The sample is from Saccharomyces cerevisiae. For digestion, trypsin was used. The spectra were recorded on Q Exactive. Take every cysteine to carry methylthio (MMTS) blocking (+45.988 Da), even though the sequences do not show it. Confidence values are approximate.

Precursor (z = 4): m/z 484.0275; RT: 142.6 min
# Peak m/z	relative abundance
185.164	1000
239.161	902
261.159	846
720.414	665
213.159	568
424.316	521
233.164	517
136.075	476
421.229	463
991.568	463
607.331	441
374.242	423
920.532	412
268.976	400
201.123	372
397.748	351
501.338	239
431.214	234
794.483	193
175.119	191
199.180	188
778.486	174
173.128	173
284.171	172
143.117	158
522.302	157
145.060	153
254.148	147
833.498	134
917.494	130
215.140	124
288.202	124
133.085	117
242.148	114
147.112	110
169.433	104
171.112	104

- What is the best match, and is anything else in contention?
  VISGSSAGAIVASILSVHHK
Confidence: 99%

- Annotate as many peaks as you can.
  185.164: a2, 720.414: y6, 213.159: b2, 421.229: y3, 991.568: y9, 607.331: y5, 920.532: y8, 284.171: y2, 833.498: y7, 242.148: int GAI, 147.112: y1

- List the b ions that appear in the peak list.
  b2.